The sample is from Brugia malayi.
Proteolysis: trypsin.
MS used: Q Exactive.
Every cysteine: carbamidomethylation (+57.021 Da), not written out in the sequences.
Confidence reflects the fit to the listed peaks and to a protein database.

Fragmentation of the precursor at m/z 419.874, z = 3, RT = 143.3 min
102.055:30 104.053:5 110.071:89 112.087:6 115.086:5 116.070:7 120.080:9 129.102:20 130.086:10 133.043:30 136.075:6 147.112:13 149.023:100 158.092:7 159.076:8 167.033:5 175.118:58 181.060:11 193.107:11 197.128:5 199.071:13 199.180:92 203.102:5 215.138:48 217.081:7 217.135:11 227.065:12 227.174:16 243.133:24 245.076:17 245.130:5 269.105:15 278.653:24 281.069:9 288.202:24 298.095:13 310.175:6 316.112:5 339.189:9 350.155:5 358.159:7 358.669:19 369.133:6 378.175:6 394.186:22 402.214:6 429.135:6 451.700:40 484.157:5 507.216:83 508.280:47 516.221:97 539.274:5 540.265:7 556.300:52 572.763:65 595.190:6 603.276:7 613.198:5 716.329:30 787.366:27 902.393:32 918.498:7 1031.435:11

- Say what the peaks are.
  102.055  imm(E)
104.053  imm(M)
110.071  imm(H)
112.087  imm(R-NH3)
133.043  imm(C(cam))
158.092  y1-NH3
175.118  y1
199.180  a2
215.138  int LE-CO
217.081  int ED-CO
217.135  int ML-CO
227.065  int ED-H2O
227.174  b2
243.133  int LE
245.076  int ED
245.130  int ML
269.105  int HM
278.653  y4++
288.202  y2
298.095  int CH
316.112  int EDA
350.155  y5-NH3++
358.159  int LED
358.669  y5++
369.133  int ACH
394.186  y6++
402.214  y3-NH3
429.135  int CHM
451.700  y7++
484.157  int DACH
507.216  y8-H2O++
516.221  y8++
539.274  y4-NH3
556.300  y4
572.763  y9++
716.329  y5
787.366  y6
902.393  y7
1031.435  y8

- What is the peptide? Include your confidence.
  LLEDACHMLR
Estimated confidence: almost certain
Lower-ranked matches: none close

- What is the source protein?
  Vinculin (Q17162), residues 86 to 95 (other genes whose proteins hold it: 1).

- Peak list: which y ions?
  y1, y2, y4, y5, y6, y7, y8 and y9.